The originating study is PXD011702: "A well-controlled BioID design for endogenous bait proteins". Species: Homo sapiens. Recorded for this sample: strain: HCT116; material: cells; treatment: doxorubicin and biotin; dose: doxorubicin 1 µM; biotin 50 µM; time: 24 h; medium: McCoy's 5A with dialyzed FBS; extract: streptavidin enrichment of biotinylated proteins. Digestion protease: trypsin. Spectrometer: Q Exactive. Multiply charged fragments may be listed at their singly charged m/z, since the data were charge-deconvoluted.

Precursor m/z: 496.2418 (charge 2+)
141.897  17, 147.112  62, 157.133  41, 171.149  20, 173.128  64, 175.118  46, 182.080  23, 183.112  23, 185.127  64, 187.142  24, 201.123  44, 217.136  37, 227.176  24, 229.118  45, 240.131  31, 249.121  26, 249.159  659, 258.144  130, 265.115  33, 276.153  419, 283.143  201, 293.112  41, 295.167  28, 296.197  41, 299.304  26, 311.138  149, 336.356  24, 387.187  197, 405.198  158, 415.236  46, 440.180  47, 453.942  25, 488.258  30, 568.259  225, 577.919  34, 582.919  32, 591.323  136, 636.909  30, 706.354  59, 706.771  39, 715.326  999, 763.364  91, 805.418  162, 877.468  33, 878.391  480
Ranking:
#1 LYFYEEK: 99%
Elemental formula: C49H66N8O14 | Precursor mass error: -0.8 ppm | Matched intensity: 74% | Bond coverage: 6 of 6 | Termini: one end was not made by the enzyme
Matched peaks:
y(1) 147.112
y(2) 276.153
y(3) 405.198
y(4) 568.259
y(5) 715.326
y(6) 878.391
y(2)-H2O 258.144
y(3)-H2O 387.187
a(2) 249.159
int. YE-CO 265.115
int. YF-CO 283.143
int. YE 293.112
int. YF 311.138
int. FYE 440.180